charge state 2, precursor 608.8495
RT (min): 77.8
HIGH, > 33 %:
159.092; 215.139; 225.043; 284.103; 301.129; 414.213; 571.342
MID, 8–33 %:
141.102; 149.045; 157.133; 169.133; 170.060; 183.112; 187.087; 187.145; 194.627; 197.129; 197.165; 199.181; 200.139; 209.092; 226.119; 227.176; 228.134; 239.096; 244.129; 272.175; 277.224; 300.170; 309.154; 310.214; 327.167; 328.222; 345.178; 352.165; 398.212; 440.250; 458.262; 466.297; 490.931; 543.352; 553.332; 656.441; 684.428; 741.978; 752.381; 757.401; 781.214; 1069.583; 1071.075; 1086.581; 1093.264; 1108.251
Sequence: DKTLIIWNLT - 98%
PTMs: none
Calculated mass: 1215.6863 Da
Error: -1.5 ppm
Bonds covered: 5 of 9
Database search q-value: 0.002
Protein's organism: Madurella mycetomatis
Specificity: one end was not made by the enzyme
Assigned peaks: {"immonium W": 159.092, "y(2)-18": 215.139, "int(IWN)": 414.213, "b(5)": 571.342, "b(2)": 244.129, "b(4)": 458.262, "b(6)": 684.428, "b(5)-18": 553.332, "int(TLI)": 328.222, "b(2)-18": 226.119, "a(5)": 543.352, "b(3)": 345.178, "b(4)-18": 440.250, "b(3)-18": 327.167, "int(TLI-18)": 310.214}

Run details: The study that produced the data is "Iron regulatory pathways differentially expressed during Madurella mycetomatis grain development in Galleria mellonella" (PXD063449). The specimen is from Madurella mycetomatis. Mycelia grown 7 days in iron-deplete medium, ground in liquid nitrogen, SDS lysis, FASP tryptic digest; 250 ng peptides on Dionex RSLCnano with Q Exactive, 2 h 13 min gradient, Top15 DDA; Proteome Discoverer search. Sample conditions: strain: MM55; material: mycelia; treatment: iron limitation; time: 7 days; medium: iron-deplete yeast nitrogen base with glucose and glutamine, pH 6.5; extract: SDS lysate, FASP tryptic digest. Digestion was done with trypsin. Instrument used: Q Exactive. Fragmentation used: HCD.